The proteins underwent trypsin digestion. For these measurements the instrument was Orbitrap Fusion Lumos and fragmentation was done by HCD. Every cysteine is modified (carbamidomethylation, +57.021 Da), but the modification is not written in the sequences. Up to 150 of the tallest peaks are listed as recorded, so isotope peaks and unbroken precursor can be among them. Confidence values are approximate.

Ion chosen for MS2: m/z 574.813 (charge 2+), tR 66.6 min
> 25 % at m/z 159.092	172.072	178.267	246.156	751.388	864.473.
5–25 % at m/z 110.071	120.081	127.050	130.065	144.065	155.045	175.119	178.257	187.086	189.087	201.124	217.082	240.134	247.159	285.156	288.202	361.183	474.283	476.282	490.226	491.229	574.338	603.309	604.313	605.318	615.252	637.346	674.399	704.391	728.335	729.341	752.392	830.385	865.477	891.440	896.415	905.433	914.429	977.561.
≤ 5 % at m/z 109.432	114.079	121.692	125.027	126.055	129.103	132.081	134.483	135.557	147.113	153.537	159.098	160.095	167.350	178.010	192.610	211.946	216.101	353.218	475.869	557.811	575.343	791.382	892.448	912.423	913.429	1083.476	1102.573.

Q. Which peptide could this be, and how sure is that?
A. GNILNYWIR
ID confidence: 99%
Also possible: none found

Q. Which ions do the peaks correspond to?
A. [(175.119, "y1"), (288.202, "y2"), (474.283, "y3"), (637.346, "y4"), (751.388, "y5"), (864.473, "y6"), (977.561, "y7"), (172.072, "b2"), (285.156, "b3"), (155.045, "b2-NH3"), (159.092, "imm W"), (160.095, "imm W 13C"), (752.392, "y5 13C"), (865.477, "y6 13C")]
Likely co-fragmented peptide: DTFNHLTTWLEDAR (3+), giving b2 217.082, y2 246.156, y3 361.183, y4 490.226, y5 603.309, b5 615.252, b6 728.335